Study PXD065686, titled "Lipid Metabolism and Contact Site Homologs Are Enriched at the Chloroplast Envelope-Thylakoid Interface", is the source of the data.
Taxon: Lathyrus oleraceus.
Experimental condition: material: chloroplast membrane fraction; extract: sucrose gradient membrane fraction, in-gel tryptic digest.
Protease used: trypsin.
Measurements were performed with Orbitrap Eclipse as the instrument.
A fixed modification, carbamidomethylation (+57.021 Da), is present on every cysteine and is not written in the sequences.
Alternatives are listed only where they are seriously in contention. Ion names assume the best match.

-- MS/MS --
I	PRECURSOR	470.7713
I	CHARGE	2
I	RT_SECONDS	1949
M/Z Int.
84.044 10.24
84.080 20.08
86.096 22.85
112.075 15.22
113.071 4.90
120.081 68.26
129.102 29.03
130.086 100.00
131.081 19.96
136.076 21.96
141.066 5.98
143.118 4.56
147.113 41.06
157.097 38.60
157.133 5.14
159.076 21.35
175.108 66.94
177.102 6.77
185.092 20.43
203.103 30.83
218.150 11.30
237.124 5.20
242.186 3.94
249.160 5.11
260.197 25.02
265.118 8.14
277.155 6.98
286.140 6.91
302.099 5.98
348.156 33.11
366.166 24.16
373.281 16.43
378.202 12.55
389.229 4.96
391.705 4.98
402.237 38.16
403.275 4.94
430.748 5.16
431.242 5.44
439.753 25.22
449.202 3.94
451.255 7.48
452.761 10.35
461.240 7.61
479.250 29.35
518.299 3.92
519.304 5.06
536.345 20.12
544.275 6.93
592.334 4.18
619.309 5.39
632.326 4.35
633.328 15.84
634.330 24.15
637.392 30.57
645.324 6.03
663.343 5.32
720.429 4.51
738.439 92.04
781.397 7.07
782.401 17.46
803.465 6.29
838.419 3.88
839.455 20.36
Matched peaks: 147.11 = y1 +K, 260.20 = y2 +I, 373.28 = y3 +L, 536.35 = y4 +Y, 637.39 = y5 +T, 738.44 = y6 +T, 203.10 = b2 +TT, 129.10 = y1-18, 130.09 = y1-17, 242.19 = y2-18, 720.43 = y6-18, 185.09 = b2-18, 286.14 = b3-18, 175.11 = a2, 237.12 = int TY-28, 249.16 = int YL-28, 265.12 = int TY, 277.16 = int YL, 348.16 = int TTY-18, 366.17 = int TTY, 378.20 = int TYL, 479.25 = int TTYL, 84.08 = immonium K-17, 86.10 = immonium L/I, 136.08 = immonium Y
Match: TTTTYLIK
Match confidence: confident, 99%
PTMs: none
Explained intensity: 59%
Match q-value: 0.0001
From protein: UDP-N-acetylmuramoyl-L-alanyl-D-glutamate--2,6-diaminopimelate ligase MurE homolog, chloroplastic (KIW84_070875, A0A9D4ZSV2)
Protein positions: 347-354
Species: Pisum sativum